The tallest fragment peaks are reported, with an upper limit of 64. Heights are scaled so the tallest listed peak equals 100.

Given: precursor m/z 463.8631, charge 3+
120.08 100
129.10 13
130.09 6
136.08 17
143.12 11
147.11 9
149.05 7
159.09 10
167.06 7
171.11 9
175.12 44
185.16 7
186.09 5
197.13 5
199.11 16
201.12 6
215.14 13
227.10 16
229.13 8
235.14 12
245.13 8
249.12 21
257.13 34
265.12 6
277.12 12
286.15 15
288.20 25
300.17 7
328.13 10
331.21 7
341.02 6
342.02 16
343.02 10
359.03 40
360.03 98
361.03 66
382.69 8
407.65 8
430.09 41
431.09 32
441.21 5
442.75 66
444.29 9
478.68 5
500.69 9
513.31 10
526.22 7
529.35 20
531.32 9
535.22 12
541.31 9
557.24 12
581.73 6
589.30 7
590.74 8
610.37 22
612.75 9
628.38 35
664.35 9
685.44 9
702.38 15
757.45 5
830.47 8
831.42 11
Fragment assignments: 175.12 y1 +R; 407.65 y7++; 500.69 y8++ +W; 557.24 y9++ +I; 277.12 b2 +FE; 286.15 y2-H2O; 612.75 y10-H2O++; 249.12 a2; 120.08 F immonium; 159.09 W immonium
What it could be:
1. FEIWDTAGQER, carrying a calcium ion in place of two protons (+37.947 Da) at an undetermined site, probability 40%

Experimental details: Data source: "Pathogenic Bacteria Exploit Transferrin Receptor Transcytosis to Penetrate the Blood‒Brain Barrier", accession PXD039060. The sample material stems from Homo sapiens. Sample conditions: strain: HBMEC (human brain microvascular endothelial cells). The digestion used trypsin. The peptide ions were fragmented by HCD; the mass spectrometer was Q Exactive HF.